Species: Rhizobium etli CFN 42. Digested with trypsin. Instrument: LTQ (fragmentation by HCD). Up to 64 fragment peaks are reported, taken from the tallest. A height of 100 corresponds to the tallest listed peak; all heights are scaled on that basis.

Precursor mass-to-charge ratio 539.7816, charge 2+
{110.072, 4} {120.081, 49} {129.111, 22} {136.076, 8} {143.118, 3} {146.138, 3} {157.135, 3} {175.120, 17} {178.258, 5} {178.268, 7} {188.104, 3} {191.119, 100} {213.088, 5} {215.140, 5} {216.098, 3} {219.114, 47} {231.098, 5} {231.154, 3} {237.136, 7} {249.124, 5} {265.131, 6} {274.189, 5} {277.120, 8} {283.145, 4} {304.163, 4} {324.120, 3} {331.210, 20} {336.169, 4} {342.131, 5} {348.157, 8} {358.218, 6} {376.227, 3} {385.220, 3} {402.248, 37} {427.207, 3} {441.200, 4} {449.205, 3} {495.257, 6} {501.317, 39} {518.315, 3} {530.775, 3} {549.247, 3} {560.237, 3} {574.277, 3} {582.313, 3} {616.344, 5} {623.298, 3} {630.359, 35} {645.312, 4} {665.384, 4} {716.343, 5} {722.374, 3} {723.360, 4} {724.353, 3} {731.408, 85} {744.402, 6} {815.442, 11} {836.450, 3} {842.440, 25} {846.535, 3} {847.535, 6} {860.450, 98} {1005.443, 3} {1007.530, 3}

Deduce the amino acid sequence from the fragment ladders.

Neutral mass 1077.549 Da (precursor m/z 539.7816, 2+).

Here is the y series, read from the C-terminus and starting from water plus a proton (19.018):
y1 175.120: +156.102 = R
y2 274.189: +99.069 = V
y3 331.210: +57.021 = G
y4 402.248: +71.038 = A
y5 501.317: +99.069 = V
y6 630.359: +129.042 = E
y7 731.408: +101.049 = T
y8 860.450: +129.042 = E
The whole peptide (MH+) lies 218.11 above the last y ion, matching a gap, perhaps A + F

Here is the b series, read from the N-terminus and starting from a proton (1.007):
b2 219.114: +218.107 = a gap, perhaps A + F
b3 348.157: +129.043 = E
b4 449.205: +101.048 = T

Together the steps give {218.107}ETEVAGVR, with each open stretch written as its mass.

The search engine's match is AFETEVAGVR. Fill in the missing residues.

AF accounts for the 218.107 gap (calc. 218.106).
Peptide mass: 1077.545 Da (calculated).

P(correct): 99%
Peak annotations: 175.120: y1 | 274.189: y2 | 331.210: y3 | 402.248: y4 | 501.317: y5 | 630.359: y6 | 731.408: y7 | 860.450: y8 | 219.114: b2 | 348.157: b3 | 449.205: b4 | 385.220: y4-NH3 | 842.440: y8-H2O | 495.257: y9-H2O^2 | 560.237: b5-H2O | 191.119: a2 | 530.775: precursor-H2O^2 | 213.088: int(ET-H2O) | 231.098: int(ET) | 249.124: int(FE-CO) | 277.120: int(FE) | 120.081: imm(F)